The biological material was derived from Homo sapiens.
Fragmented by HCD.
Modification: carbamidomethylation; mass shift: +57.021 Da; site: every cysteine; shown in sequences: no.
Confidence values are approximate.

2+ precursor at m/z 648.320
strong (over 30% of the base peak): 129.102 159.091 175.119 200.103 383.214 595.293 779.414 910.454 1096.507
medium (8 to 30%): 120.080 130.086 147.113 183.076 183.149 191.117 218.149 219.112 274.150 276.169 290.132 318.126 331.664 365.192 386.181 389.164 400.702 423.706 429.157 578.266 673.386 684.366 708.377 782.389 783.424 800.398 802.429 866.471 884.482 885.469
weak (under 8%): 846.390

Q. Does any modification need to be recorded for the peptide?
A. No reportable modification.

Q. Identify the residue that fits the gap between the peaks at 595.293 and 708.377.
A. The gap equals 113.084 and corresponds to leucine or isoleucine (L/I), which has a residue mass of 113.084.

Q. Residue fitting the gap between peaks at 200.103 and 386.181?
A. Peak-to-peak difference 186.078; matches tryptophan (W), residue mass 186.079.

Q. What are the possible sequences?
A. AQWMAIPDHAR
Posterior probability: 0.99

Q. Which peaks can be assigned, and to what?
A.
595.293: y5
383.214: y3
779.414: y7
200.103: b2
910.454: y8
159.091: W immonium
175.119: y1
708.377: y6
386.181: b3
183.076: b2-NH3
578.266: y5-NH3
389.164: int(WMA)
290.132: int(WM-CO)
318.126: int(WM)

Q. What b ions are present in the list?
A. b2 and b3.

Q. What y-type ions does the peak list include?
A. y1, y3, y5, y6, y7 and y8.

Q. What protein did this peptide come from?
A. Enoyl-CoA delta isomerase 1, mitochondrial (ECI1, P42126), residues 241 to 251.

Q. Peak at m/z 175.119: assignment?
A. The annotation at m/z 175.119 is y1, which stands for the last residue (R), charge 1+.